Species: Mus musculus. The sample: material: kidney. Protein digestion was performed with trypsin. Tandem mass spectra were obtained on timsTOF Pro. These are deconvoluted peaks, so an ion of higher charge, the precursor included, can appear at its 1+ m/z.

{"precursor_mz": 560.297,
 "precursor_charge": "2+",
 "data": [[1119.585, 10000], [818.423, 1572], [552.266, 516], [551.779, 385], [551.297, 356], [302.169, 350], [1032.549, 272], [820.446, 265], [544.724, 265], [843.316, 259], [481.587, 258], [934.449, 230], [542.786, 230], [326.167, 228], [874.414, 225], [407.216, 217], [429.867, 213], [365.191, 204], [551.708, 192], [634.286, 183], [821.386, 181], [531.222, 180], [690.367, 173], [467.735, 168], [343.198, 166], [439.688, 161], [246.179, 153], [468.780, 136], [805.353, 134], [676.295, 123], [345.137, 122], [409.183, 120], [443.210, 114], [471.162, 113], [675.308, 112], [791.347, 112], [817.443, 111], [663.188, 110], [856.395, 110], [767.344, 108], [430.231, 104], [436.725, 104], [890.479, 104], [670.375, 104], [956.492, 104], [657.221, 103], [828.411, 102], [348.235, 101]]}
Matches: {"SK[hydroxyisobutyryl]QDEVTVK": 0.90}
Modifications: hydroxyisobutyrylation on K2; Calculated monoisotopic mass: 1118.5819 Da; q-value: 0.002; From protein: Monocarboxylate transporter 2 (Slc16a7, O70451); Organism: Mus musculus
Annotation: 246.179 -> y2; 302.169 -> b2; 430.231 -> b3; 551.297 -> prec-H2O^2; 551.779 -> prec-NH3^2; 690.367 -> y6; 818.423 -> y7; 856.395 -> b7-H2O; 874.414 -> b7; 1032.549 -> y8; 1119.585 -> prec